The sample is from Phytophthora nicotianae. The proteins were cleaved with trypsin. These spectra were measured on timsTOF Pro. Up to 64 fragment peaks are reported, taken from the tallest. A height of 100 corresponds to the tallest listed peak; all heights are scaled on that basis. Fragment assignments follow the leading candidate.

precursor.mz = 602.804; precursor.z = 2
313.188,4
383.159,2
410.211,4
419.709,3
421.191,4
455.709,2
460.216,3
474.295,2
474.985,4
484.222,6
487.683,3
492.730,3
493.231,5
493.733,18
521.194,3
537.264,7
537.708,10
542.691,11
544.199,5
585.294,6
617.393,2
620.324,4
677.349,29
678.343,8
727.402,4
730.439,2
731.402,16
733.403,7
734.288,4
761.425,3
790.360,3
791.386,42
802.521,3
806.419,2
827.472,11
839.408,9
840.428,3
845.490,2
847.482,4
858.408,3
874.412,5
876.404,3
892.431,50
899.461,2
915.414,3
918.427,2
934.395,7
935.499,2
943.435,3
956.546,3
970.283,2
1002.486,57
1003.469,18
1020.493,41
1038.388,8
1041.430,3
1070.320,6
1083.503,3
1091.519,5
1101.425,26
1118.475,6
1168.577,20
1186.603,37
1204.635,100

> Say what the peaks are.
b3 (313.19), y10-H2O²⁺ (537.26), b6 (585.29), y5 (620.32), y6 (677.35), y7 (791.39), y8-H2O (874.41), y8 (892.43), b9 (899.46), y9-H2O (1002.49), y9-NH3 (1003.47), y9 (1020.49), y10 (1091.52)

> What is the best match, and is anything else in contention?
LAQTNGTVNMR
How sure: high, 90%
Competing matches: none in contention